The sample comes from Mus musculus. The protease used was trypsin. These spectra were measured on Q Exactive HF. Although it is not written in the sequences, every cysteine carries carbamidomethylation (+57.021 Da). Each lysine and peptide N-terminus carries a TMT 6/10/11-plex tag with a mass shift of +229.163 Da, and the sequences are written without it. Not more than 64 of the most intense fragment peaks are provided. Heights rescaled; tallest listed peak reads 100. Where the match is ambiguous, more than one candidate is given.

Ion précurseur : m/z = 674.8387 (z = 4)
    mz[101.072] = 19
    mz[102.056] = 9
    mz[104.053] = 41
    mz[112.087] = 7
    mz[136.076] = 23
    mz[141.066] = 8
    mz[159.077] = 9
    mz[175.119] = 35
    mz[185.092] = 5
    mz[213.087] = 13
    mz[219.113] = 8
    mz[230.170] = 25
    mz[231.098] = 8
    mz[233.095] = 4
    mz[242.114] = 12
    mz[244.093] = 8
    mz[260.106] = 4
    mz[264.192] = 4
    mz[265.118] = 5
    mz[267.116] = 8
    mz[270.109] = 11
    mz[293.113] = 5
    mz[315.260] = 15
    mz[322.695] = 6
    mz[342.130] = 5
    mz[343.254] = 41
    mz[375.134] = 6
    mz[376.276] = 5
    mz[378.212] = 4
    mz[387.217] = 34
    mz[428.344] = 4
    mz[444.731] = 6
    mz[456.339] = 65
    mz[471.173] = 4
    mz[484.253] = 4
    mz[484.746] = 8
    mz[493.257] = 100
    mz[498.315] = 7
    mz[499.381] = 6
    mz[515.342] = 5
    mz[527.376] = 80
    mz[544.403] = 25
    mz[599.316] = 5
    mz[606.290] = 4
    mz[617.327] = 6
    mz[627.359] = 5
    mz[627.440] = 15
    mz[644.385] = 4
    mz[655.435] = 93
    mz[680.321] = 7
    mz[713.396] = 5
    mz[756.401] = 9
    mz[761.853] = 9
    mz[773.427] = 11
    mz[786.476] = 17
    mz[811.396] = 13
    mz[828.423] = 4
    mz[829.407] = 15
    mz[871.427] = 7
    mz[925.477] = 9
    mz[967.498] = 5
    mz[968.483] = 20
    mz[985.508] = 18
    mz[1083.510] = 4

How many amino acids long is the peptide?
It contains 21 residues.

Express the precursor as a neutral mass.
Evaluating 4 × (m/z − 1.00728) gives 2695.326 Da.

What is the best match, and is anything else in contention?
* ILAQMTGTEYMQDPDEEALRR (confident, 99%)

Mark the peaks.
101.072 imm. Q; 102.056 imm. E; 104.053 imm. M; 112.087 imm. R-NH3; 136.076 imm. Y; 141.066 int TG-H2O; 159.077 int TG; 175.119 y1; 185.092 int DP-CO; 213.087 int DP; 230.170 whole tag; 231.098 int TE; 233.095 int MT; 244.093 int QD; 260.106 int QM; 265.118 int EY-CO; 293.113 int EY; 315.260 a1; 322.695 y5++; 342.130 int PDE; 343.254 b1; 375.134 int MQD; 378.212 y6-H2O++; 387.217 y6++; 428.344 a2; 444.731 y7++; 456.339 b2; 471.173 int PDEE; 484.253 y8-H2O++; 484.746 y8-NH3++; 493.257 y8++; 498.315 y4-NH3; 499.381 a3; 515.342 y4; 527.376 b3; 606.290 y10-NH3++; 627.359 y5-NH3; 627.440 a4; 644.385 y5; 655.435 b4; 680.321 y11++; 756.401 y6-NH3; 761.853 y12++; 773.427 y6; 786.476 b5; 871.427 y7-NH3; 967.498 y8-H2O; 968.483 y8-NH3; 985.508 y8; 1083.510 y9-NH3

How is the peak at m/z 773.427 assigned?
m/z: 773.427 | Ion: y6 | Description: the last 6 residues (EEALRR), charge 1+

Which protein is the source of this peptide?
LIM domain-binding protein 3 (Ldb3, Q9JKS4), residues 274 to 294.

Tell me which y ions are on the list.
y1, y4, y5, y6, y7, y8, y11 and y12.

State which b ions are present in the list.
b1, b2, b3, b4 and b5.